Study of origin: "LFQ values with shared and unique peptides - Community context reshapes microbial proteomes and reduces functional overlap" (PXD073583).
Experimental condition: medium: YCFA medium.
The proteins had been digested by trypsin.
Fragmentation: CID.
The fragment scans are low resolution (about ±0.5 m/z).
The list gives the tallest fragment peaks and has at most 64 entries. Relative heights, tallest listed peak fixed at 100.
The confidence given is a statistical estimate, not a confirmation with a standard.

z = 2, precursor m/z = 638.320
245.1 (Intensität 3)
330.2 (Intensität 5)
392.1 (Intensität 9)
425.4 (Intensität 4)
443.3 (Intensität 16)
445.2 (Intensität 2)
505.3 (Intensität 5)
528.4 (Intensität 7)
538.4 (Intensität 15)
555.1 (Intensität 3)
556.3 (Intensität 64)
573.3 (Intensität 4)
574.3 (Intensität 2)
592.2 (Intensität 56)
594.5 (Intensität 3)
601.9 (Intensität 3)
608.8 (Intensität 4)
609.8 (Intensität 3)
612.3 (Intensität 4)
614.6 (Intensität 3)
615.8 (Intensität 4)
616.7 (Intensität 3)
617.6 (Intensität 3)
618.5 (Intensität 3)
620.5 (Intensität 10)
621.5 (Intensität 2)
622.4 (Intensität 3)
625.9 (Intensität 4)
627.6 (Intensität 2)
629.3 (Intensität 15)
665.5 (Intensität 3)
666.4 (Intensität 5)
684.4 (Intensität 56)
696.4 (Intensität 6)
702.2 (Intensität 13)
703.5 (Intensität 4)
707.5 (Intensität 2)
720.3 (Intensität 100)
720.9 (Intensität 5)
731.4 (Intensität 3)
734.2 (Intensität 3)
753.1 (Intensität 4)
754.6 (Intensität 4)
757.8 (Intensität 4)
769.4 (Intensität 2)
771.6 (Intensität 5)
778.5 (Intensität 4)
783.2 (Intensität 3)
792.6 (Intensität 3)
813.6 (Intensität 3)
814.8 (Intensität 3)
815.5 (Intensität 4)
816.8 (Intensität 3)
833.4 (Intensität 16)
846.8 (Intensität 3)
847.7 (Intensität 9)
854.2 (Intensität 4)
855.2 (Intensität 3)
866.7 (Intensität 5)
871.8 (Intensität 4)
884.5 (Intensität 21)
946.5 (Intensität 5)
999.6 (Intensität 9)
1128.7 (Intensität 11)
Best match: SLELIQSLDEE (0.99)
Modifications: none
Monoisotopic mass: 1274.6242 Da
Intensity explained: 74%
Cleavages seen: 8 of 10
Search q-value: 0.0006
Organism: Butyrivibrio fibrisolvens
Precursor neutral mass: 1274.625 Da
Order not fixed by the main ion series: S1-E3
Identified fragments: 392.1 y3 +DEE, 505.3 y4 +L, 592.2 y5 +S, 720.3 y6 +Q, 833.4 y7 +I, 946.5 y8 +L, 330.2 b3 +SLE, 443.3 b4 +L, 556.3 b5 +I, 684.4 b6 +Q, 771.6 b7 +S, 884.5 b8 +L, 999.6 b9 +D, 1128.7 b10 +E, 702.2 y6-H2O, 815.5 y7-H2O, 425.4 b4-H2O, 538.4 b5-H2O, 666.4 b6-H2O, 528.4 a5, 629.3 prec-H2O++